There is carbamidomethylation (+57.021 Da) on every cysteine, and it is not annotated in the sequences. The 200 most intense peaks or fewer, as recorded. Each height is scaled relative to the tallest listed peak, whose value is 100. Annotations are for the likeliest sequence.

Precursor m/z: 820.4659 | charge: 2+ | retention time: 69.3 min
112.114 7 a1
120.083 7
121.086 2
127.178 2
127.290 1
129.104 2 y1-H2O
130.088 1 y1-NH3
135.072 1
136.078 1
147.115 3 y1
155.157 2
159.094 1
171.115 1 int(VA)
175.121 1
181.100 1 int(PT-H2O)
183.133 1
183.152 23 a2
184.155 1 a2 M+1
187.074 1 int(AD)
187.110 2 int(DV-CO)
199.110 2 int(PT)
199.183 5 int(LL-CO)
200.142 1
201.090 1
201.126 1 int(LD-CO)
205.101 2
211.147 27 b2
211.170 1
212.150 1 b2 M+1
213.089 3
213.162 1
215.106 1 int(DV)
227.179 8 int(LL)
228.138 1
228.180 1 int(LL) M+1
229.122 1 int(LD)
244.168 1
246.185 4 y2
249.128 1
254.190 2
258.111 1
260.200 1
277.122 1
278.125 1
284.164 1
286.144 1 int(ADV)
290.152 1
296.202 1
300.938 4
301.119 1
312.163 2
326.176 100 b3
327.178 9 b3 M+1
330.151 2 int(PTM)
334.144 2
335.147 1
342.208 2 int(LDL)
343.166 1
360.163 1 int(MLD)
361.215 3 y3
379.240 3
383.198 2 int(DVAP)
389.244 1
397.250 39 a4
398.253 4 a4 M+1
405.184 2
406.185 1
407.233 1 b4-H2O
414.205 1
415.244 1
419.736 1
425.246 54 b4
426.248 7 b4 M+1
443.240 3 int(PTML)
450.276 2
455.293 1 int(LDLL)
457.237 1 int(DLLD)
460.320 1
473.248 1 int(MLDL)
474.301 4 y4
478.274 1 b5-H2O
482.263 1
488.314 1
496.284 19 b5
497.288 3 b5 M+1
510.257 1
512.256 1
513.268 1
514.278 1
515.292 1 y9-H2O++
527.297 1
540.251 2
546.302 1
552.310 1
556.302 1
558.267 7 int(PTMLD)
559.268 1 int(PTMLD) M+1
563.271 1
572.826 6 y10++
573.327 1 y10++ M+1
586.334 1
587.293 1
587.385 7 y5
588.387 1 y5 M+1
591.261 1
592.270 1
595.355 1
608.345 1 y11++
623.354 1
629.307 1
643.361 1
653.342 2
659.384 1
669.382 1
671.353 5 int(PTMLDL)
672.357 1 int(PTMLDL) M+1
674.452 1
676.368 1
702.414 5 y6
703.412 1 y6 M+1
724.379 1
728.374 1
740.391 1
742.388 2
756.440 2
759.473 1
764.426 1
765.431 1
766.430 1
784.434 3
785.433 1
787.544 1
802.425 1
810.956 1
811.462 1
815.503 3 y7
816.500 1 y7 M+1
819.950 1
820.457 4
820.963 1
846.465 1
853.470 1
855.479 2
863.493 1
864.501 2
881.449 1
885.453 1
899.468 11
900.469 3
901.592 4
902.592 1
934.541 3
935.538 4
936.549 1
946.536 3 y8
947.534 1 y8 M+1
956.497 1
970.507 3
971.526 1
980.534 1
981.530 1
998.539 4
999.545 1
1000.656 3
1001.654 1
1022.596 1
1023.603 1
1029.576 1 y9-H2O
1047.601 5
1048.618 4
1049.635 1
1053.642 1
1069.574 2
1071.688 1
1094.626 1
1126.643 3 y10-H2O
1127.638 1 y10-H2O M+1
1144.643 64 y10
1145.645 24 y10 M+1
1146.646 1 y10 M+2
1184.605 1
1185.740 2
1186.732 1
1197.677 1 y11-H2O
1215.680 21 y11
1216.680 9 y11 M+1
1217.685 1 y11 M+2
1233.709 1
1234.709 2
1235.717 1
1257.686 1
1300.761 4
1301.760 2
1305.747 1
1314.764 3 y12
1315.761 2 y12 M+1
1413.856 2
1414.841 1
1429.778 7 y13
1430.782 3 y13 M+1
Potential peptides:
#1 (+26.02)-LADVAPTMLDLLDVK, probable, 85%
#2 none of these, outside chance, 15%
Calculated monoisotopic mass: 1638.8902 Da
Share of listed intensity explained: 74%
Bonds covered: 12 of 14
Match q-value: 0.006
Precursor neutral mass: 1638.917 Da

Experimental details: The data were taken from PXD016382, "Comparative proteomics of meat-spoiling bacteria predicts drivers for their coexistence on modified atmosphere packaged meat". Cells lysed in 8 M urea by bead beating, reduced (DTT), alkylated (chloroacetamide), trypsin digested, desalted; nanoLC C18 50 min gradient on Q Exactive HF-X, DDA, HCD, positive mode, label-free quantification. Experimental condition: material: bacterial cells; medium: meat simulation medium; time: exponential growth phase. Proteolysis: trypsin. MS2 spectra: HCD, acquired on Q Exactive HF-X.